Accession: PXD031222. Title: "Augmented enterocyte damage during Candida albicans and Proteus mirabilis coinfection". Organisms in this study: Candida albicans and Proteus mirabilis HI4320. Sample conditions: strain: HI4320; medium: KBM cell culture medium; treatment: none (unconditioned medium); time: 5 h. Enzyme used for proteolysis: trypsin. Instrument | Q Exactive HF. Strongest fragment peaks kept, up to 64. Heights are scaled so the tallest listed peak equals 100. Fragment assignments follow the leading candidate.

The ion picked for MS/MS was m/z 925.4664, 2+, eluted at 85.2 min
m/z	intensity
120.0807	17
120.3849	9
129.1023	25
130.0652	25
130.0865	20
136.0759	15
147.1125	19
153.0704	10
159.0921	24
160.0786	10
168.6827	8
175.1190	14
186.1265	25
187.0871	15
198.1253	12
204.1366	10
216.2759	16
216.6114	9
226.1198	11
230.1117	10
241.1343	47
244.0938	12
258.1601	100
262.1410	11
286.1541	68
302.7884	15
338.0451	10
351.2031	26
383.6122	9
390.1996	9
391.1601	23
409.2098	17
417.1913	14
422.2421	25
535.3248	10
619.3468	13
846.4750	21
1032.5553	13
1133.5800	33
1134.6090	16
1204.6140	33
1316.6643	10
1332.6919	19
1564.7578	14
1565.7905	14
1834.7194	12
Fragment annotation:
147.11,y1 +K
262.14,y2 +D
409.21,y3 +F
619.35,y5 +PI
846.48,y7 +AR
1032.56,y9 +GE
1133.58,y10 +T
1204.61,y11 +A
1332.69,y12 +Q
1564.76,y14 +MT
286.15,b2 +WV
417.19,b3 +M
129.10,y1-H2O
130.09,y1-NH3
258.16,a2
230.11,TQ internal
120.08,Imm-F
159.09,Imm-W
Leading candidate: WVMTQATGEARPIFDK
Conf.: firm, 99%
Lower-ranked matches: none found
Mods: none; Chemical formula: C83H128N22O24S; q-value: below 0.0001; Species: Proteus mirabilis; Precursor neutral mass: 1848.918 Da; Residues the ladder does not order: W1-V2, G8-E9, A10-R11, P12-I13